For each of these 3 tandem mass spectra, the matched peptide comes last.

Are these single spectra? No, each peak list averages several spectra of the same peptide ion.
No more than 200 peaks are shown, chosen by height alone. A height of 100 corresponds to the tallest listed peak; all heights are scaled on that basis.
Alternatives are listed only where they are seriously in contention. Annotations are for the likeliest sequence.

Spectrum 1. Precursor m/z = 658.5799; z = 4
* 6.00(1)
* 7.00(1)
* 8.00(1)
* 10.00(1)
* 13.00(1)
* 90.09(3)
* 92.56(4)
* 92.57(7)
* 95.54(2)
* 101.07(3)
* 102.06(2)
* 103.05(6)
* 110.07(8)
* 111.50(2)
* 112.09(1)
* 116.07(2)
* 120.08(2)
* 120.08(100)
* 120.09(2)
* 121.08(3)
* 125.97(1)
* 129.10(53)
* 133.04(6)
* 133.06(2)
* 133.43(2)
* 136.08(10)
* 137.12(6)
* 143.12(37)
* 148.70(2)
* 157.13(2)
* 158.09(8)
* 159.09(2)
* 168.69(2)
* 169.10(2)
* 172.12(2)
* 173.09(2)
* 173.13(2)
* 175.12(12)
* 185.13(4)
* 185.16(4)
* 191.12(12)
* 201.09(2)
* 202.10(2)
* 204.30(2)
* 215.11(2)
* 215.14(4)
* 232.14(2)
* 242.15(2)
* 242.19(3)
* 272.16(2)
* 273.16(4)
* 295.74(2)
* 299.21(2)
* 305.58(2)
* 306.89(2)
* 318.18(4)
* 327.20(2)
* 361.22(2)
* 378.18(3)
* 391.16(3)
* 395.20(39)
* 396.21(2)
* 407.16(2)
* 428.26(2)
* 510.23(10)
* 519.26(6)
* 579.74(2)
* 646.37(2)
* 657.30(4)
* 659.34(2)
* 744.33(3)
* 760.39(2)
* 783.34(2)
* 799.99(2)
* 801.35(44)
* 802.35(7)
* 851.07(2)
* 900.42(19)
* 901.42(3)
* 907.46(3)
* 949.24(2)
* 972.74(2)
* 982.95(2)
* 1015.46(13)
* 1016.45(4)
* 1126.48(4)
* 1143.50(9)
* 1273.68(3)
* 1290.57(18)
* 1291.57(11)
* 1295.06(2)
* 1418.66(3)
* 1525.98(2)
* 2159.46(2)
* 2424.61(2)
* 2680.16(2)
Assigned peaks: 175.12 is y1; 232.14 is y2; 395.20 is y3; 510.23 is y4; 744.33 is y6; 801.35 is y7; 900.42 is y8; 1015.46 is y9; 1143.50 is y10; 1290.57 is y11; 1418.66 is y12; 158.09 is y1-NH3; 215.11 is y2-NH3; 378.18 is y3-NH3; 783.34 is y7-H2O; 1126.48 is y10-NH3; 907.46 is b16-NH3++; 242.15 is AGL internal; 242.19 is LK internal; 299.21 is GLK internal; 318.18 is VAF internal; 391.16 is FQD internal; 407.16 is GSFD internal; 519.26 is KFQD internal; 101.07 is Imm-Q; 112.09 is Imm-R-NH3; 120.08 is Imm-F; 136.08 is Imm-Y; 159.09 is Imm-W; 121.08 is Imm-F isotope; 396.21 is y3 isotope; 802.35 is y7 isotope; 901.42 is y8 isotope; 1016.45 is y9 isotope; 1291.57 is y11 isotope
Interpretation: NSWTR[+10.0083]VAFAGLKFQDVGSFDYGR
How sure: 99%
Bonds covered: 11 of 22 | Protein match: Outer membrane porin C (ompC, P06996) | Taxon: Escherichia coli

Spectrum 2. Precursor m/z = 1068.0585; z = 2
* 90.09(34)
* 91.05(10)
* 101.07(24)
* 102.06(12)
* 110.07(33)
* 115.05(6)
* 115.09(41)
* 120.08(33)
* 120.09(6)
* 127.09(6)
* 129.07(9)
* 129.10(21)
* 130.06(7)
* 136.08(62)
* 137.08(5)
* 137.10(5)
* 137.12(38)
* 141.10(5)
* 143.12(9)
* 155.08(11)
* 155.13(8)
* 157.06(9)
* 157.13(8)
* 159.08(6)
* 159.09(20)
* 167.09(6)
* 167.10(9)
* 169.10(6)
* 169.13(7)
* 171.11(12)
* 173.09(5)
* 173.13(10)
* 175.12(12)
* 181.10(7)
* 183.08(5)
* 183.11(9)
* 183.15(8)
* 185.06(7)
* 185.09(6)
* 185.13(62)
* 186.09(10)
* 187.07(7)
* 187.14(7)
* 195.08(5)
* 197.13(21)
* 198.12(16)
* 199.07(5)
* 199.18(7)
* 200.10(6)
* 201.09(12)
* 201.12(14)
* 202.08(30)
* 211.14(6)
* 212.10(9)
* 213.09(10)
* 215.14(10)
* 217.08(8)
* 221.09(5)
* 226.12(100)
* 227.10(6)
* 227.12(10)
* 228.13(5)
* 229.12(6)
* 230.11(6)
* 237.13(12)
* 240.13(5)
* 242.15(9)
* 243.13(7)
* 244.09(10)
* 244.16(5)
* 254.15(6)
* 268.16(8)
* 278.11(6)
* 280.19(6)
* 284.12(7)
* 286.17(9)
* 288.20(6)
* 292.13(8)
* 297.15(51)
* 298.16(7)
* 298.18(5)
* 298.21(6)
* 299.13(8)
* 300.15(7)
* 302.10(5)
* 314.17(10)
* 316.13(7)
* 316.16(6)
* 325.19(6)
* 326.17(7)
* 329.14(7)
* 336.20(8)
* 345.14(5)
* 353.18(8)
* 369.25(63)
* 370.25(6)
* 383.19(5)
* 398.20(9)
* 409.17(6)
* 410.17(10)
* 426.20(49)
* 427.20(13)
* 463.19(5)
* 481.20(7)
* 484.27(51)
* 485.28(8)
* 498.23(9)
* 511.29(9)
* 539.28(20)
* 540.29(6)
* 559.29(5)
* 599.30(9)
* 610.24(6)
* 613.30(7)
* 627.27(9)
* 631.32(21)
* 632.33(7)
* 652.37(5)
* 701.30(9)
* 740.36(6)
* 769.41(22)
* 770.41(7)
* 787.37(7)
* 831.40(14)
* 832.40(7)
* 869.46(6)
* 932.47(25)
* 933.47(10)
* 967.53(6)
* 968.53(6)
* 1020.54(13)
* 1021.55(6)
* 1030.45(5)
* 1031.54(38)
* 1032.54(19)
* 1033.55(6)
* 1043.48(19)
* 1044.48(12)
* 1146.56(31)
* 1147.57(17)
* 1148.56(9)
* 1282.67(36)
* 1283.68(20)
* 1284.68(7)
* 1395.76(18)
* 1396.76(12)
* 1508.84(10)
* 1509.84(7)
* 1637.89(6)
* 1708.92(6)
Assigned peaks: 185.13 is y1; 298.21 is y2; 369.25 is y3; 484.27 is y4; 599.30 is y5; 769.41 is y7; 932.47 is y8; 1031.54 is y9; 1146.56 is y10; 1282.67 is y11; 1395.76 is y12; 1508.84 is y13; 1637.89 is y14; 1708.92 is y15; 967.53 is y17++; 202.08 is b2; 299.13 is b3; 498.23 is b5; 627.27 is b6; 740.36 is b7; 185.06 is b2-NH3; 410.17 is b4-NH3; 481.20 is b5-NH3; 610.24 is b6-NH3; 297.15 is PQA internal; 300.15 is DAL internal; 302.10 is DDA internal; 314.17 is AEL internal; 329.14 is QAE internal; 426.20 is PQAE internal; 539.28 is PQAEL internal; 652.37 is PQAELI internal; 101.07 is Imm-Q; 102.06 is Imm-E; 136.08 is Imm-Y; 137.08 is Imm-Y isotope; 298.16 is PQA internal isotope; 370.25 is y3 isotope; 427.20 is PQAE internal isotope; 485.28 is y4 isotope; 540.29 is PQAEL internal isotope; 770.41 is y7 isotope; 933.47 is y8 isotope; 1032.54 is y9 isotope; 1033.55 is y9 2nd isotope; 1147.57 is y10 isotope; 1148.56 is y10 2nd isotope; 1283.68 is y11 isotope; 1284.68 is y11 2nd isotope; 1396.76 is y12 isotope; 1509.84 is y13 isotope
Interpretation: SNPQAELIK[+8.0142]DVYGIDDALR[+10.0083]
How sure: 99%
Bonds covered: 16 of 18 | Protein match: Glutamate 5-kinase (proB, P0A7B5) | Taxon: Escherichia coli

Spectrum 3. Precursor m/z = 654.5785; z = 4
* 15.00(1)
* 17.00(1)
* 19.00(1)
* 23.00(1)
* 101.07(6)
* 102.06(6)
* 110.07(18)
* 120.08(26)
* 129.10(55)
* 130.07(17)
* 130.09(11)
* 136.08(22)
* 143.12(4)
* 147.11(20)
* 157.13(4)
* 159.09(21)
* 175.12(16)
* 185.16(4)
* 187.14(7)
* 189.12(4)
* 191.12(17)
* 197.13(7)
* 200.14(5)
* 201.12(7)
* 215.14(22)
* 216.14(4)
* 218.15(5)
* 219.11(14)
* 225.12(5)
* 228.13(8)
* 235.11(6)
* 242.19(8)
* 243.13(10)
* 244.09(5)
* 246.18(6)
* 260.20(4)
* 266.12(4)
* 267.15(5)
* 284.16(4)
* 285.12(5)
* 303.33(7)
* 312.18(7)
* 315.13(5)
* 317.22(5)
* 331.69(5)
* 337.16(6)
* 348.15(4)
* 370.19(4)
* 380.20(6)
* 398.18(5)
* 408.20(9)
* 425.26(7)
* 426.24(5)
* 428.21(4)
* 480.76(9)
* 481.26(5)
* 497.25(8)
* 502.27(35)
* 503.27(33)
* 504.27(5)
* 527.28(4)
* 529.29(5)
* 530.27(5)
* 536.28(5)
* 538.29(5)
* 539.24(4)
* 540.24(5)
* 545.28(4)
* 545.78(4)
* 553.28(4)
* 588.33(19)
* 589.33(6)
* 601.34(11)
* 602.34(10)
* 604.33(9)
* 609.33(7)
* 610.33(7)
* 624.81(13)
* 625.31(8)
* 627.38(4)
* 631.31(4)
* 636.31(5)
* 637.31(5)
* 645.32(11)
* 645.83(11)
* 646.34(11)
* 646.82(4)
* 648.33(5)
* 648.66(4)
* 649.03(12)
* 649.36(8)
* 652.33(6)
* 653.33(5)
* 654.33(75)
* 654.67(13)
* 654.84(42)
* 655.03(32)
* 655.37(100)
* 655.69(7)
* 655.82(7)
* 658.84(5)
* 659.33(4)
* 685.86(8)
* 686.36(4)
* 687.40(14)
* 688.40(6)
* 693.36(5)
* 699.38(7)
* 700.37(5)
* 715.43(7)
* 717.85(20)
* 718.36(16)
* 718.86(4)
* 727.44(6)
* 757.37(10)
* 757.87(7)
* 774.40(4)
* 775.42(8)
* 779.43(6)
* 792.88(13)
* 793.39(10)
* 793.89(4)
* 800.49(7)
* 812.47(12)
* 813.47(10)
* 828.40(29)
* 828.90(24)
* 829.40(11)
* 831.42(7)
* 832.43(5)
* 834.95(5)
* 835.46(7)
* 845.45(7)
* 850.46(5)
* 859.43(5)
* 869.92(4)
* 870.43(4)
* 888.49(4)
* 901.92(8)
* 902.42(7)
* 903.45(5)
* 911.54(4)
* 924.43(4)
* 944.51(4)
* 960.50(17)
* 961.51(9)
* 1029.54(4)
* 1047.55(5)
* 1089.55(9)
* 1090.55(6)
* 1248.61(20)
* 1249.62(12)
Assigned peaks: 147.11 is y1; 246.18 is y2; 317.22 is y3; 609.33 is y5; 779.43 is y7; 850.46 is y8; 1248.61 is y12; 624.81 is y12++; 757.37 is y15++; 792.88 is y16++; 828.40 is y17++; 901.92 is y18++; 242.19 is b2; 627.38 is b6; 960.50 is b8; 480.76 is b8++; 129.10 is y1-H2O; 130.09 is y1-NH3; 869.92 is y18-CH4SO++; 244.09 is DAG internal; 266.12 is AGH internal; 337.16 is AAGH internal; 102.06 is Imm-E; 110.07 is Imm-H; 136.08 is Imm-Y; 159.09 is Imm-W; 481.26 is b8++ isotope; 625.31 is y12++ isotope; 757.87 is y15++ isotope; 793.39 is y16++ isotope; 793.89 is y16++ 2nd isotope; 828.90 is y17++ isotope; 829.40 is y17++ 2nd isotope; 870.43 is y18-CH4SO++ isotope; 902.42 is y18++ isotope; 961.51 is b8 isotope; 1249.62 is y12 isotope
Interpretation: IKLSANWM[+15.9949]AAAGHPGEDAGLYEAVK
How sure: 98%
Bonds covered: 13 of 24 | Protein match: Phosphoribosylformylglycinamidine synthase (purL, P15254) | Taxon: Escherichia coli

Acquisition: Organism of origin: Escherichia coli. Precursors were fragmented using HCD.